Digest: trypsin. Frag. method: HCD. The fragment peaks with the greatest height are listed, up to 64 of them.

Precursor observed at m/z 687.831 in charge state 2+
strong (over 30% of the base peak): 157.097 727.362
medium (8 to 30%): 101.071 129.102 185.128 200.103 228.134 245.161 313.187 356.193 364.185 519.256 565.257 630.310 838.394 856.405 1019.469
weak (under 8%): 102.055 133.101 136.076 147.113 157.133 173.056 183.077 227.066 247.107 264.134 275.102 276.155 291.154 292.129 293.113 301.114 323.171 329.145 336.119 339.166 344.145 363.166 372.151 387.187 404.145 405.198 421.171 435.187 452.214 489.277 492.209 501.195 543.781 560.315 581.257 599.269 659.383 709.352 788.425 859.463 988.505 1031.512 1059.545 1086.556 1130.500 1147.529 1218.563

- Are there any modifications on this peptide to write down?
  Yes, report carbamylation on the N-terminus.

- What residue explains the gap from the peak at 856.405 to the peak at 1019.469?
  Gap of 163.064 observed, consistent with residue mass 163.063 for tyrosine (Y).

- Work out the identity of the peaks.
  147.113  y1 +K
276.155  y2 +E
405.198  y3 +E
630.310  y5 +PQ
727.362  y6 +P
364.185  y6²⁺
856.405  y7 +E
1019.469  y8 +Y
1147.529  y9 +Q
1218.563  y10 +A
157.097  b1 +[Carbamyl]-L
228.134  b2 +A
356.193  b3 +Q
519.256  b4 +Y
387.187  y3-H2O
709.352  y6-H2O
838.394  y7-H2O
1130.500  y9-NH3
565.257  y9-H2O²⁺
339.166  b3-NH3
129.102  a1
200.103  int. AQ
264.134  int. QY-CO
275.102  int. YE-H2O
292.129  int. QY
293.113  int. YE
323.171  int. PPQ
363.166  int. AQY
421.171  int. QYE
452.214  int. EPPQ
492.209  int. AQYE
581.257  int. PPQEE
101.071  immonium Q
102.055  immonium E
136.076  immonium Y

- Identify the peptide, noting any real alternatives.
  1. [Carbamyl]-LAQYEPPQEEK	0.99

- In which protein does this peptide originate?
  c-Myc-binding protein (MYCBP, Q99417), residues 90 to 100.

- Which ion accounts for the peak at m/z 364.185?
  m/z 364.185 is y6²⁺: the last 6 residues (PPQEEK), charge 2+.

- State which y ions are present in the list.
  y1, y2, y3, y5, y6, y7, y8, y9 and y10.

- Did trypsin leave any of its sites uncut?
  It has none.